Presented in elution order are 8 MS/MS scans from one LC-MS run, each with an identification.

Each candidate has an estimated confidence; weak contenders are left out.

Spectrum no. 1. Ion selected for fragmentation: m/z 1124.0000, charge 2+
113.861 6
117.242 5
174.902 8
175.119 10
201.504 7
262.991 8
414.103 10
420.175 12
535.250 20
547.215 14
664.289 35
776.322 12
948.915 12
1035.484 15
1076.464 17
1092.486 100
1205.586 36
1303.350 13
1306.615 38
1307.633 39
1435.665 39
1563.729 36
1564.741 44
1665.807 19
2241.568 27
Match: SSSASYTGAETLGGNTVESTGDR (highly likely)
Formula: C89H143N27O41 | Error: -3.6 ppm | Backbone bonds with an ion: 10 of 22 | Organism: Homo sapiens | Measured neutral mass: 2245.985 Da
Annotation: 175.119 (y1); 420.175 (b5); 535.250 (y5); 664.289 (y6); 948.915 (y19-H2O(2+)); 1035.484 (y10); 1092.486 (y11); 1205.586 (y12); 1306.615 (y13); 1435.665 (y14); 1563.729 (y16); 1564.741 (y16 13C)

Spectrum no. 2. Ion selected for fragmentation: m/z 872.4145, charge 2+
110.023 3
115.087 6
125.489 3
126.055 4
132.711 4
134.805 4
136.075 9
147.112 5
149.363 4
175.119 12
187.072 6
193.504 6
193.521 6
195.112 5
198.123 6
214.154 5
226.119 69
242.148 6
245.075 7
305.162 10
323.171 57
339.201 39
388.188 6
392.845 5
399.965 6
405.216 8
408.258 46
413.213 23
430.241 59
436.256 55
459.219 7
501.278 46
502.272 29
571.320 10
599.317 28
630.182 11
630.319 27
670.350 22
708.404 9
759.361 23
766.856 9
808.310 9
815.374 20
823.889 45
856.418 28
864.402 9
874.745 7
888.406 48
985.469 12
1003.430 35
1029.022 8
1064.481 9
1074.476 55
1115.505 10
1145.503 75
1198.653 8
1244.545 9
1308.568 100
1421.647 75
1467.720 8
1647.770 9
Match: PPQLYAADEEEAPGTR (almost certain)
Formula: C75H114N20O28 | Error: +1.9 ppm | Backbone bonds with an ion: 13 of 15 | Organism: Homo sapiens | Measured neutral mass: 1742.814 Da
Annotation: 136.075 (immonium Y); 175.119 (y1); 187.072 (int. AD); 195.112 (b2); 198.123 (int. PQ-CO); 214.154 (int. QL-CO); 226.119 (int. PQ); 242.148 (int. QL); 245.075 (int. DE); 305.162 (b3-H2O); 323.171 (b3); 339.201 (int. PQL); 405.216 (int. QLY); 408.258 (a4); 413.213 (y4-NH3); 430.241 (y4); 436.256 (b4); 501.278 (y5); 571.320 (a5); 599.317 (b5); 630.319 (y6); 670.350 (b6); 759.361 (y7); 815.374 (y15-NH3(2+)); 823.889 (y15(2+)); 856.418 (b8); 888.406 (y8); 985.469 (b9); 1003.430 (y9); 1074.476 (y10); 1145.503 (y11); 1308.568 (y12); 1421.647 (y13)

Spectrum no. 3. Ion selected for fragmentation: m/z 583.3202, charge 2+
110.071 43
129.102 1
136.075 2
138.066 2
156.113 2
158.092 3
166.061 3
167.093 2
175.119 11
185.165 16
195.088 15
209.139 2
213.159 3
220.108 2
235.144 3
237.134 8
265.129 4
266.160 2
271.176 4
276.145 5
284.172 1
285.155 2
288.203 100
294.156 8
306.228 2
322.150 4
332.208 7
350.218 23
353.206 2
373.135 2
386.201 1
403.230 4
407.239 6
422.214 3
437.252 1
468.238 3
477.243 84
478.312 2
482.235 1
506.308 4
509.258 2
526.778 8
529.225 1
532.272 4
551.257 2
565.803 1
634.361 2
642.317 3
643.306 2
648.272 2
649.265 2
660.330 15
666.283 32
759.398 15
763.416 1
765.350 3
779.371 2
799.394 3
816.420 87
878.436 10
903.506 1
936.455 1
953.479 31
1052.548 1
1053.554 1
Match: IVHGVQEDLR (almost certain)
Formula: C50H84N16O16 | Error: +0.6 ppm | Backbone bonds with an ion: 9 of 9 | Organism: Homo sapiens | Measured neutral mass: 1164.626 Da
Annotation: 110.071 (immonium H); 158.092 (y1-NH3); 167.093 (int. HG-CO); 175.119 (y1); 185.165 (a2); 195.088 (int. HG); 209.139 (int. VH-CO); 213.159 (b2); 237.134 (int. VH); 271.176 (y2-NH3); 285.155 (int. GVQ); 288.203 (y2); 294.156 (int. VHG); 332.208 (b3-H2O); 350.218 (b3); 373.135 (int. QED); 386.201 (y3-NH3); 403.230 (y3); 407.239 (b4); 422.214 (int. HGVQ); 468.238 (y8-H2O(2+)); 477.243 (y8(2+)); 478.312 (a5); 506.308 (b5); 526.778 (y9(2+)); 532.272 (y4); 634.361 (b6); 642.317 (y5-H2O); 643.306 (y5-NH3); 660.330 (y5); 759.398 (y6); 763.416 (b7); 799.394 (y7-NH3); 816.420 (y7); 878.436 (b8); 936.455 (y8-NH3); 953.479 (y8); 1052.548 (y9); 1053.554 (y9 13C)

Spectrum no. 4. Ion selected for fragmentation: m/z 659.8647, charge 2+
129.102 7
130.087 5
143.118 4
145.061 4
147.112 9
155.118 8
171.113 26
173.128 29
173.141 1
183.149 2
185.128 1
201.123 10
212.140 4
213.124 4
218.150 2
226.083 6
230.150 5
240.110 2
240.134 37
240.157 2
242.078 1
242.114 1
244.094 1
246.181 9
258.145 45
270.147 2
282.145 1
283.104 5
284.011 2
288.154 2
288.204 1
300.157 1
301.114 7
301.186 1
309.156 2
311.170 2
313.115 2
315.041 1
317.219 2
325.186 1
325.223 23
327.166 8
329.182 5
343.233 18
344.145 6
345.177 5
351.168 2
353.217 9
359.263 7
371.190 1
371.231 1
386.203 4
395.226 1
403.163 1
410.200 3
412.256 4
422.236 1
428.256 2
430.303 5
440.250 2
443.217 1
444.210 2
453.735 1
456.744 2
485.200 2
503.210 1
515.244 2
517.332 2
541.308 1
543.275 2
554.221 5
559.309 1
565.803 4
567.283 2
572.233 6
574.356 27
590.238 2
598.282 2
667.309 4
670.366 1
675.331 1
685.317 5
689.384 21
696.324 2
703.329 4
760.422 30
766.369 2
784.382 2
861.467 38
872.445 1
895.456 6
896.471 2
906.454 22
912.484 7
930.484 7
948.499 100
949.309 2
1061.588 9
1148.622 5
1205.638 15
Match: IGSISTADGSALVK (almost certain)
Formula: C56H99N15O21 | Error: +0.6 ppm | Backbone bonds with an ion: 13 of 13 | Organism: Homo sapiens | Measured neutral mass: 1317.715 Da
Annotation: 129.102 (y1-H2O); 130.087 (y1-NH3); 143.118 (a2); 145.061 (int. GS); 147.112 (y1); 171.113 (b2); 173.128 (int. SI-CO); 185.128 (int. AL); 201.123 (int. SI); 230.150 (a3); 240.134 (b3-H2O); 244.094 (int. ADG); 246.181 (y2); 258.145 (b3); 270.147 (int. SIS-H2O); 288.154 (int. SIS); 329.182 (int. GSAL); 343.233 (a4); 345.177 (int. GSIS); 353.217 (b4-H2O); 359.263 (y3); 371.231 (b4); 422.236 (y9-H2O(2+)); 430.303 (y4); 440.250 (b5-H2O); 517.332 (y5); 559.309 (b6); 565.803 (y12-H2O(2+)); 574.356 (y6); 689.384 (y7); 760.422 (y8); 784.382 (b9-H2O); 861.467 (y9); 930.484 (y10-H2O); 948.499 (y10); 1061.588 (y11); 1148.622 (y12); 1205.638 (y13)

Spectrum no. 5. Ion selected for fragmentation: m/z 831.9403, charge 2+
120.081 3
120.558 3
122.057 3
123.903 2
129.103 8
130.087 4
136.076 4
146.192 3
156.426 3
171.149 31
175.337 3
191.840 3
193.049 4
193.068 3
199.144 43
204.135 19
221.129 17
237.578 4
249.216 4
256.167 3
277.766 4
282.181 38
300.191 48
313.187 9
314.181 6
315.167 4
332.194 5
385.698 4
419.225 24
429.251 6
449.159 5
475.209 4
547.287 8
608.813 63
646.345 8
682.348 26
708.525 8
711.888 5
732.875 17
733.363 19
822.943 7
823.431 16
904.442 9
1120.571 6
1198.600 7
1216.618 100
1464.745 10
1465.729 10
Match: VVTFPSKEEVQSQGK (almost certain)
Formula: C73H119N19O25 | Error: +2.2 ppm | Backbone bonds with an ion: 9 of 14 | Organism: Homo sapiens | Measured neutral mass: 1661.866 Da
Annotation: 120.081 (immonium F); 129.103 (y1-H2O); 130.087 (y1-NH3); 171.149 (a2); 199.144 (b2); 204.135 (y2); 282.181 (b3-H2O); 300.191 (b3); 313.187 (int. PSK); 314.181 (y3-H2O); 315.167 (y3-NH3); 332.194 (y3); 419.225 (y4); 429.251 (b4-H2O); 547.287 (y5); 608.813 (y11(2+)); 646.345 (y6); 682.348 (y12(2+)); 732.875 (y13(2+)); 822.943 (parent-H2O(2+)); 823.431 (parent-NH3(2+)); 904.442 (y8); 1198.600 (y11-H2O); 1216.618 (y11); 1464.745 (y13)

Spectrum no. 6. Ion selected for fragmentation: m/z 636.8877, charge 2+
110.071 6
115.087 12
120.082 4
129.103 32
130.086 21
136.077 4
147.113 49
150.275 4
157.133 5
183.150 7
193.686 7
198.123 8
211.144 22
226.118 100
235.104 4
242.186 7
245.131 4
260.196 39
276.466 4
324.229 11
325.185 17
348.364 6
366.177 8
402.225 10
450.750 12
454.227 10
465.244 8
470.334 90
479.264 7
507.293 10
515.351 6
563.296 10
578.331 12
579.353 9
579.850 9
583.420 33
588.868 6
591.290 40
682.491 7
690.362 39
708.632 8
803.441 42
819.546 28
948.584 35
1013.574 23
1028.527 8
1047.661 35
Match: PQVEHVLPLLK (almost certain)
Formula: C60H101N15O15 | Error: +0.5 ppm | Backbone bonds with an ion: 9 of 10 | Organism: Homo sapiens | Measured neutral mass: 1271.761 Da
Annotation: 110.071 (immonium H); 129.103 (y1-H2O); 130.086 (y1-NH3); 147.113 (y1); 183.150 (int. LP-CO); 198.123 (a2); 211.144 (int. LP); 226.118 (b2); 242.186 (y2-H2O); 260.196 (y2); 324.229 (int. LPL); 325.185 (b3); 366.177 (int. VEH); 402.225 (b7(2+)); 450.750 (b8(2+)); 454.227 (b4); 465.244 (int. VEHV); 470.334 (y4); 479.264 (int. EHVL); 507.293 (b9(2+)); 563.296 (a5); 579.353 (y10-H2O(2+)); 579.850 (y10-NH3(2+)); 583.420 (y5); 591.290 (b5); 682.491 (y6); 690.362 (b6); 803.441 (b7); 819.546 (y7); 948.584 (y8); 1013.574 (b9); 1047.661 (y9)

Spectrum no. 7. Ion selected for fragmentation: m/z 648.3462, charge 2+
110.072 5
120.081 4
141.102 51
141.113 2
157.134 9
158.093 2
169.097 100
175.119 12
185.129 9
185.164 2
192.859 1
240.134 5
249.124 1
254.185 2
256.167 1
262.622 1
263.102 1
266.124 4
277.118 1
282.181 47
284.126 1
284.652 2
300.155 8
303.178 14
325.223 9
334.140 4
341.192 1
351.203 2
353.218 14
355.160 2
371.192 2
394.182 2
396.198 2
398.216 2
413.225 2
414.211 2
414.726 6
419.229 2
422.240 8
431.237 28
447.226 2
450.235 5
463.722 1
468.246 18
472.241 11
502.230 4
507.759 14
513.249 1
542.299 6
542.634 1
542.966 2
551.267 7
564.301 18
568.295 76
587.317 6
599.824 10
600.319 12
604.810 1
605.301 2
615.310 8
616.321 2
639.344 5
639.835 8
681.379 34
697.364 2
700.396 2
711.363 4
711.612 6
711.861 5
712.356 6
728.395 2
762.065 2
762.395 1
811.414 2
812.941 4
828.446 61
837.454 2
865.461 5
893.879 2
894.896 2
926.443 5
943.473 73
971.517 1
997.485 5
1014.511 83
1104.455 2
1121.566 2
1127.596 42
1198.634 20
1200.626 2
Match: PALADFIHQQR (almost certain)
Formula: C58H90N18O16 | Error: -0.3 ppm | Backbone bonds with an ion: 10 of 10 | Organism: Homo sapiens | Measured neutral mass: 1294.678 Da
Annotation: 110.072 (immonium H); 120.081 (immonium F); 141.102 (a2); 157.134 (int. AL-CO); 158.093 (y1-NH3); 169.097 (b2); 175.119 (y1); 185.129 (int. AL); 254.185 (a3); 256.167 (int. ALA); 263.102 (int. DF); 266.124 (int. HQ); 282.181 (b3); 300.155 (int. LAD); 303.178 (y2); 325.223 (a4); 334.140 (int. ADF); 341.192 (y5(2+)); 353.218 (b4); 371.192 (int. ALAD); 394.182 (int. HQQ); 398.216 (int. FIH); 413.225 (y3-H2O); 414.211 (y3-NH3); 414.726 (y6(2+)); 431.237 (y3); 447.226 (int. LADF); 450.235 (b5-H2O); 463.722 (y7-NH3(2+)); 468.246 (b5); 472.241 (y7(2+)); 507.759 (y8(2+)); 513.249 (int. DFIH); 551.267 (y4-NH3); 564.301 (y9(2+)); 568.295 (y4); 587.317 (a6); 599.824 (y10(2+)); 615.310 (b6); 639.344 (parent-H2O(2+)); 639.835 (parent-NH3(2+)); 681.379 (y5); 728.395 (b7); 811.414 (y6-NH3); 828.446 (y6); 865.461 (b8); 926.443 (y7-NH3); 943.473 (y7); 997.485 (y8-NH3); 1014.511 (y8); 1121.566 (b10); 1127.596 (y9); 1198.634 (y10)

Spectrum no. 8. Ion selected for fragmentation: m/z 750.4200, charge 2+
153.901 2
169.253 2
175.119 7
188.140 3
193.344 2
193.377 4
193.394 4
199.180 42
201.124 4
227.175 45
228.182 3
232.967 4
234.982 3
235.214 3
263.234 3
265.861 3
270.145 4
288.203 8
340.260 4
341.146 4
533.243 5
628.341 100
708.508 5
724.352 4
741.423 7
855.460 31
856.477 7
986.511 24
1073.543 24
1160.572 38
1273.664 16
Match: LLLSSMNLPGGELR (almost certain)
Formula: C65H114N18O20S | Error: +5.1 ppm | Backbone bonds with an ion: 9 of 13 | Organism: Homo sapiens | Measured neutral mass: 1498.825 Da
Annotation: 175.119 (y1); 199.180 (a2); 201.124 (int. LS); 227.175 (b2); 288.203 (y2); 340.260 (b3); 341.146 (int. PGGE); 628.341 (y6); 741.423 (y7); 855.460 (y8); 986.511 (y9); 1073.543 (y10); 1160.572 (y11); 1273.664 (y12)

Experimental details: Taxon: Homo sapiens. Fragmentation was carried out by HCD.